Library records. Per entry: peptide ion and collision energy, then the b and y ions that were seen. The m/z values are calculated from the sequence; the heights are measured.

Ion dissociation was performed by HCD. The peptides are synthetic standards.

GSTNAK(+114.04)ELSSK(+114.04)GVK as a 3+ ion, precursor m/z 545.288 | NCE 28
719.4046  100% "y6" / 745.4021  54% "y12(2+)" / 694.8782  44% "y11(2+)" / 632.3726  37% "y5" / 602.3382  34% "y9(2+)" / 637.8568  32% "y10(2+)" /
802.3690  26% "b7" / 832.4887  25% "y7" / 961.5313  20% "y8" / 360.2060  16% "y6(2+)" / 147.1128  14% "y1" / 303.2027  14% "y3" /
145.0608  13% "b2" / 416.7480  9% "y7(2+)" / 673.3264  8% "b6" / 915.4531  6% "b8" / 431.1885  5% "b5" / 316.6899  4% "y5(2+)" /
401.6881  3% "b7(2+)" / 458.2302  3% "b8(2+)" / 246.1812  2% "y2" / 360.1514  2% "b4" / 744.3761  2% "b13(2+)" / 1203.6692  2% "y9"

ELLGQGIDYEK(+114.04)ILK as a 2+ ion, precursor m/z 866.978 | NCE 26
1192.6572  100% "y9" / 745.9143  87% "y12(2+)" / 1022.5517  71% "y7" / 689.3723  60% "y11(2+)" / 243.1339  50% "b2" / 1377.7373  50% "y11" /
907.5247  24% "y6" / 260.1969  20% "y2" / 541.2980  19% "b5" / 1135.6357  19% "y8" / 356.2180  14% "b3" / 147.1128  13% "y1" /
373.2809  13% "y3" / 1320.7158  13% "y10" / 615.4188  12% "y4" / 744.4614  12% "y5" / 598.3195  11% "b6" / 660.8615  11% "y10(2+)" /
711.4036  10% "b7" / 413.2395  9% "b4" / 802.4564  9% "y13(2+)" / 1490.8213  9% "y12" / 1118.5364  8% "b10" / 1360.6743  8% "b11" /
826.4305  6% "b8" / 1473.7584  6% "b12" / 1586.8424  5% "b13" / 596.8323  3% "y9(2+)" / 793.9249  2% "b13(2+)" / 989.4938  2% "b9"

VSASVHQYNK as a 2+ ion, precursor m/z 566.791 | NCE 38
689.3365  100% "y5" / 187.1077  56% "b2" / 552.2776  44% "y4" / 1033.5061  41% "y9" / 946.4741  40% "y8" / 345.1768  37% "b4" /
875.4370  37% "y7" / 261.1557  36% "y2" / 424.2191  35% "y3" / 147.1128  34% "y1" / 517.2567  34% "y9(2+)" / 788.4050  28% "y6" /
473.7407  14% "y8(2+)" / 581.3042  11% "b6" / 438.2221  10% "y7(2+)" / 709.3628  9% "b7"

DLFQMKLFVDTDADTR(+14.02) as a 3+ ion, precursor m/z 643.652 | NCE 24
807.3479  100% "y7" / 850.9193  87% "y14(2+)" / 229.1183  73% "b2" / 591.2733  56% "y5" / 1023.5332  50% "b8" / 290.1823  48% "y2" /
692.3210  48% "y6" / 713.3558  46% "y12(2+)" / 876.4648  46% "b7" / 777.3851  44% "y13(2+)" / 476.2463  40% "y4" / 346.6641  28% "y6(2+)" /
906.4163  27% "y8" / 376.1867  12% "b3" / 669.8417  11% "b11(2+)" / 635.2858  10% "b5" / 504.2453  8% "b4" / 619.3179  8% "b10(2+)"

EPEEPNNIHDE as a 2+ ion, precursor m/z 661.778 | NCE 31
838.3690  100% "y7" / 400.1463  37% "y3" / 419.6881  27% "y7(2+)" / 627.2733  10% "y5" / 513.2303  8% "y4" / 741.3162  8% "y6" /
967.4116  6% "y8" / 1096.4541  6% "y9" / 227.1026  5% "b2" / 356.1452  5% "b3" / 597.2571  5% "y10(2+)" / 263.0874  3% "y2" /
485.1878  3% "b4"

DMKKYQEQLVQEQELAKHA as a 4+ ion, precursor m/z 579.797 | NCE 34
227.1139  100% "y2" / 426.2459  38% "y4" / 582.7896  38% "b9(2+)" / 539.3300  33% "y5" / 632.3237  27% "b10(2+)" / 668.3726  27% "y6" /
355.2088  22% "y3" / 526.2475  22% "b8(2+)" / 633.3461  17% "y11(2+)" / 527.2698  16% "y9(2+)" / 696.3530  15% "b11(2+)" / 576.8040  14% "y10(2+)" /
247.0747  12% "b2" / 270.1686  9% "y5(2+)" / 760.8743  9% "b12(2+)" / 925.4738  9% "y8" / 503.2646  8% "b4" / 796.4312  8% "y7" /
398.7192  7% "y7(2+)" / 462.2182  6% "b7(2+)" / 666.3279  6% "b5" / 690.7041  6% "y17(3+)" / 697.3577  6% "b17(3+)" / 463.2405  5% "y8(2+)" /
761.8966  5% "y13(2+)" / 794.3865  4% "b6" / 907.4576  4% "y15(2+)" / 923.4291  4% "b7" / 1053.5323  4% "y9" / 334.6899  3% "y6(2+)" /
397.6969  3% "b6(2+)" / 648.0058  3% "y16(3+)" / 824.9036  3% "b13(2+)" / 1051.4877  3% "b8" / 1164.5718  3% "b9" / 1263.6401  3% "b10" /
421.8849  2% "b10(3+)" / 508.2668  2% "y13(3+)" / 593.2857  2% "b14(3+)" / 1152.6007  2% "y10" / 213.6266  1% "y4(2+)" / 465.2527  1% "y12(3+)"

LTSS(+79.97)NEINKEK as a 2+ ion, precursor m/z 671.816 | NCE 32
215.1390  100% "b2" / 518.2933  40% "y4" / 631.3774  40% "y5" / 276.1554  32% "y2" / 874.4629  31% "y7" / 147.1128  25% "y1" /
615.2741  23% "y10(2+)" / 404.2504  22% "y3" / 760.4199  17% "y6" / 1128.4933  13% "y9" / 1041.4612  8% "y8"